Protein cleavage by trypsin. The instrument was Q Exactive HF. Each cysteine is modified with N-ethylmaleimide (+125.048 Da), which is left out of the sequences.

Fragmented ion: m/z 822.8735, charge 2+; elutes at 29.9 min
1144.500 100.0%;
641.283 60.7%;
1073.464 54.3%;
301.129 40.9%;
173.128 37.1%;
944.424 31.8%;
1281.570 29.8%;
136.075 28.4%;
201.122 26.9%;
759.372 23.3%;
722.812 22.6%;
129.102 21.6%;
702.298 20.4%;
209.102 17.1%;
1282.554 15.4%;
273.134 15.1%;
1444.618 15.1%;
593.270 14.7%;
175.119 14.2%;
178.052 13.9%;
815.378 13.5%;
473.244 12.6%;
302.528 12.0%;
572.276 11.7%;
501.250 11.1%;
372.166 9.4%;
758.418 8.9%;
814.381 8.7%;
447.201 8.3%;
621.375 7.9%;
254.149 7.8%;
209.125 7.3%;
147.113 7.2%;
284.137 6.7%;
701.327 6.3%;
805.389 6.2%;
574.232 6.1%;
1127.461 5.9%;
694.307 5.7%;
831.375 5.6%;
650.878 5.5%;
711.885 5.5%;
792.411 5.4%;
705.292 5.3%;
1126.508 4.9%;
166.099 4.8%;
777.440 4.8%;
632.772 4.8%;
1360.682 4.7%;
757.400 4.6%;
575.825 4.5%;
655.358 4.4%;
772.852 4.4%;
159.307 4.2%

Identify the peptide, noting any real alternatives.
{"TVYHAEEIQCNGR": "very high, 99%"}

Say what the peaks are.
175.12 y1; 574.23 y4; 702.30 y5; 815.38 y6; 944.42 y7; 1073.46 y8; 1144.50 y9; 1281.57 y10; 641.28 y10²⁺; 1444.62 y11; 722.81 y11²⁺; 201.12 b2; 501.25 b4; 572.28 b5; 701.33 b6; 1126.51 y9-H2O; 1127.46 y9-NH3; 632.77 y10-NH3²⁺; 1282.55 b10-NH3; 173.13 a2; 209.10 internal HA; 273.13 internal YH-CO; 301.13 internal YH; 372.17 internal YHA; 136.08 Y immonium

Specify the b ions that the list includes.
b2, b4, b5 and b6.